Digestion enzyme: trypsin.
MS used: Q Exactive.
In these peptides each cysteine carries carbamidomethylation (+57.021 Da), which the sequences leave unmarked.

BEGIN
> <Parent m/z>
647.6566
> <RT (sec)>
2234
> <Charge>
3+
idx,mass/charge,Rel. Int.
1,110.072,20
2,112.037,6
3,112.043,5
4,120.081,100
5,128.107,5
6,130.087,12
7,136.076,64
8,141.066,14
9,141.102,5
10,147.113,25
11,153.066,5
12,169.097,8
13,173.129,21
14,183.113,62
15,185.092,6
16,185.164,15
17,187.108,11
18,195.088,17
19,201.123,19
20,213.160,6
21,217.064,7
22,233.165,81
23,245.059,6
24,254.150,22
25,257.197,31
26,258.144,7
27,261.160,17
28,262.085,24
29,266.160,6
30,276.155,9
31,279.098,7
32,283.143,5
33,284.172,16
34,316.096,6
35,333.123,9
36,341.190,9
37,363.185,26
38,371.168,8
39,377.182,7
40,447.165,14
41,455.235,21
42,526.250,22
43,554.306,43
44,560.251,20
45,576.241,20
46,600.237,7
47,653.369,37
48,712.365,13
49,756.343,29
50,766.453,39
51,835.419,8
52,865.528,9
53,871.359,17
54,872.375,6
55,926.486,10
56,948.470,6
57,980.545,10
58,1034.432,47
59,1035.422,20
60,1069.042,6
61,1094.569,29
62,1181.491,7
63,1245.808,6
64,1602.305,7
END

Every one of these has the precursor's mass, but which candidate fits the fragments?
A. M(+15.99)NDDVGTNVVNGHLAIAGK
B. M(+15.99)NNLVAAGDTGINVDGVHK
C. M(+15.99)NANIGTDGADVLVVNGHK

C, peptide M(+15.99)NANIGTDGADVLVVNGHK.

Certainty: 0.99
Interpreted peaks: 110.072 [immonium H], 130.087 [y1-NH3], 147.113 [y1], 245.059 [b2-NH3], 262.085 [b2], 266.160 [y2-H2O], 284.172 [y2], 316.096 [b3-NH3], 333.123 [b3], 341.190 [y3], 447.165 [b4], 455.235 [y4], 554.306 [y5], 560.251 [b5], 600.237 [b6-NH3], 653.369 [y6], 766.453 [y7], 865.528 [y8], 980.545 [y9]
Likely co-fragmented peptide: IFYDTEYSEK [z=2] - 261.160 [b2], 276.155 [y2], 363.185 [y3], 526.250 [y4], 756.343 [y6], 1034.432 [y8], 1181.491 [y9]